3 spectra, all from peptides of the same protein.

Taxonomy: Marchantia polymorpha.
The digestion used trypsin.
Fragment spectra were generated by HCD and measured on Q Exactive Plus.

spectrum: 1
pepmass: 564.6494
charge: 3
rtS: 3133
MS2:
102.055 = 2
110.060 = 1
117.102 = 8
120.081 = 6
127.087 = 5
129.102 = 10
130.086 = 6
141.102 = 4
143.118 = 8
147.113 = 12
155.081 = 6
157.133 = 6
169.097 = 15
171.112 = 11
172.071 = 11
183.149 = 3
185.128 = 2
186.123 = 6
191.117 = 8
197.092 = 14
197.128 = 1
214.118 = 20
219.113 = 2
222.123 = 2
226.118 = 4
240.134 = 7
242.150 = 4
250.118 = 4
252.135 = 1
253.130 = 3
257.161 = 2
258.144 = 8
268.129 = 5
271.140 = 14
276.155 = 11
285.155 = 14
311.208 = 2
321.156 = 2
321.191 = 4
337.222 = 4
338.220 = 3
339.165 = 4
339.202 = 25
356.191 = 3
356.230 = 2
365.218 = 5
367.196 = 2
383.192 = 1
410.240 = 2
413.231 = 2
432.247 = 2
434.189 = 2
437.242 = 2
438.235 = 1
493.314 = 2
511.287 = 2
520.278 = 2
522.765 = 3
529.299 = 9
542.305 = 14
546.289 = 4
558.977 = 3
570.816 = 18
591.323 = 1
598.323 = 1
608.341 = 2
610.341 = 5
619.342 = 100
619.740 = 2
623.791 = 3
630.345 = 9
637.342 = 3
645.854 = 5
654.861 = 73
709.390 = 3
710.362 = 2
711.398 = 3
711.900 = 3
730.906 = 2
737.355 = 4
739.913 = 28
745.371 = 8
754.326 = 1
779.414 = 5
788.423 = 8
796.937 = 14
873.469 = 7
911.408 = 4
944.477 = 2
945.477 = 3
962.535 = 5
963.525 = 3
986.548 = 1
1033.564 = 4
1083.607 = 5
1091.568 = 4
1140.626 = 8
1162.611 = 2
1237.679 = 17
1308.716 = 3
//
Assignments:
m/z 147.113: y1 +K
m/z 276.155: y2 +E
m/z 432.247: y4 +GV
m/z 529.299: y5 +P
m/z 630.345: y6 +T
m/z 745.371: y7 +D
m/z 873.469: y8 +K
m/z 437.242: y8 2+
m/z 986.548: y9 +I
m/z 1083.607: y10 +P
m/z 542.305: y10 2+
m/z 1140.626: y11 +G
m/z 570.816: y11 2+
m/z 1237.679: y12 +P
m/z 619.342: y12 2+
m/z 1308.716: y13 +A
m/z 654.861: y13 2+
m/z 711.398: y14 2+ +I
m/z 739.913: y15 2+ +G
m/z 796.937: y16 2+ +N
m/z 214.118: b2 +VN
m/z 271.140: b3 +G
m/z 129.102: y1-H2O
m/z 130.086: y1-NH3
m/z 258.144: y2-H2O
m/z 511.287: y5-H2O
m/z 610.341: y12-H2O 2+
m/z 645.854: y13-H2O 2+
m/z 730.906: y15-H2O 2+
m/z 788.423: y16-NH3 2+
m/z 197.092: b2-NH3
m/z 253.130: b3-H2O
m/z 367.196: b4-NH3
m/z 438.235: b5-NH3
m/z 591.323: b7-H2O
m/z 186.123: a2
m/z 558.977: prec-NH3 3+
m/z 127.087: int(PG-CO)
m/z 141.102: int(AP-CO)
m/z 143.118: int(GI-CO)
m/z 155.081: int(PG)
m/z 157.133: int(IA-CO)
m/z 169.097: int(AP)
m/z 171.112: int(GI)
m/z 172.071: int(NG)
m/z 185.128: int(IA)
m/z 226.118: int(APG)
m/z 242.150: int(GIA)
m/z 252.135: int(PGP)
m/z 285.155: int(NGI)
m/z 339.202: int(GIAP)
m/z 356.191: int(NGIA)
m/z 365.218: int(PGPI)
m/z 383.192: int(PGVE)
m/z 493.314: int(PGPIK)
m/z 608.341: int(PGPIKD)
m/z 102.055: immonium E
m/z 711.900: y14 2+ 13C
Top candidate: VNGIAPGPIKDTPGVEK
How sure: high
Runners-up: none

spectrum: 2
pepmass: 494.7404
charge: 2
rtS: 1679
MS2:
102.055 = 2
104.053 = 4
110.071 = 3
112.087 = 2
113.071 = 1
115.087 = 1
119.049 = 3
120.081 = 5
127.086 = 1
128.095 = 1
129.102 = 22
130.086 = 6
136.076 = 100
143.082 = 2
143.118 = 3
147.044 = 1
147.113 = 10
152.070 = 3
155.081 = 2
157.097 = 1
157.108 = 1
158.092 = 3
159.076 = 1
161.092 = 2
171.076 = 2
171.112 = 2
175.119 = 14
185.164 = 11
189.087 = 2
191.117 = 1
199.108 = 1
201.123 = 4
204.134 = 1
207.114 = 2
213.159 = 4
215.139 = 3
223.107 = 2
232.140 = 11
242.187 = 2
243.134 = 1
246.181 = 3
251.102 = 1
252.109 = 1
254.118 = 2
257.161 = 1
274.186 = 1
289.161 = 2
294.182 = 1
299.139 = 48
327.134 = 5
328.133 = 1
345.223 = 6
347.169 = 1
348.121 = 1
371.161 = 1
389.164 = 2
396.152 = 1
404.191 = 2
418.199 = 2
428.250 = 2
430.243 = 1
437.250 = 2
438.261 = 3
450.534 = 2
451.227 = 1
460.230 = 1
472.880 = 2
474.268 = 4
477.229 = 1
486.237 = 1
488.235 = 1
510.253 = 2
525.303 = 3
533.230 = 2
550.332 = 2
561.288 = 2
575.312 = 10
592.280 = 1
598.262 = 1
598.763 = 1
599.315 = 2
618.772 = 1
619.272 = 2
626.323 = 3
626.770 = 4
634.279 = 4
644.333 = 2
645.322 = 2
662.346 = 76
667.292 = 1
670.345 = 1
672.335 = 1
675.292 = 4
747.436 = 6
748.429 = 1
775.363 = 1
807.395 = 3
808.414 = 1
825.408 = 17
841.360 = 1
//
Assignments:
m/z 175.119: y1 +R
m/z 274.186: y2 +V
m/z 345.223: y3 +A
m/z 474.268: y4 +E
m/z 575.312: y5 +T
m/z 662.346: y6 +S
m/z 825.408: y7 +Y
m/z 327.134: b2 +YY
m/z 157.108: y1-H2O
m/z 158.092: y1-NH3
m/z 257.161: y2-NH3
m/z 644.333: y6-H2O
m/z 645.322: y6-NH3
m/z 807.395: y7-H2O
m/z 396.152: b3-H2O
m/z 299.139: a2
m/z 143.118: int(AV-CO)
m/z 161.092: int(ST-CO)
m/z 171.076: int(ST-H2O)
m/z 171.112: int(AV)
m/z 189.087: int(ST)
m/z 223.107: int(YS-CO)
m/z 251.102: int(YS)
m/z 389.164: int(STEA)
m/z 102.055: immonium E
m/z 112.087: immonium R-NH3
m/z 136.076: immonium Y
Top candidate: YYSTEAVR
How sure: high
Runners-up: none

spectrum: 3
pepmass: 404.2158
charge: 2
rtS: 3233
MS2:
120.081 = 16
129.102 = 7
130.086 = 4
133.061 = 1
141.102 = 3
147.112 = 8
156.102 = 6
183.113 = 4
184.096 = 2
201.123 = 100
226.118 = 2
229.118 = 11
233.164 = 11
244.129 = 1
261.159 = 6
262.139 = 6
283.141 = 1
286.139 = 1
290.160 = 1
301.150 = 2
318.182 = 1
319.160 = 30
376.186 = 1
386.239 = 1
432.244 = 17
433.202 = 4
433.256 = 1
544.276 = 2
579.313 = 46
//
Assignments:
m/z 147.112: y1 +K
m/z 262.139: y2 +D
m/z 319.160: y3 +G
m/z 432.244: y4 +L
m/z 579.313: y5 +F
m/z 290.160: y5 2+
m/z 229.118: b2 +DI
m/z 376.186: b3 +F
m/z 129.102: y1-H2O
m/z 130.086: y1-NH3
m/z 244.129: y2-H2O
m/z 301.150: y3-H2O
m/z 201.123: a2
m/z 233.164: int(IF-CO)
m/z 261.159: int(IF)
m/z 286.139: int(LGD)
m/z 318.182: int(FLG)
m/z 120.081: immonium F
Top candidate: DIFLGDK
How sure: high
Runners-up: none

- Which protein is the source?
  2,4-dienoyl-CoA reductase [(3E)-enoyl-CoA-producing] (AXG93_517s1190, A0A176VKY1).

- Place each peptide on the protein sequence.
  VNGIAPGPIKDTPGVEK (196-212), DIFLGDK (224-230), YYSTEAVR (266-273).

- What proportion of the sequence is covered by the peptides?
  Together they cover 32 out of 293 residues (11%).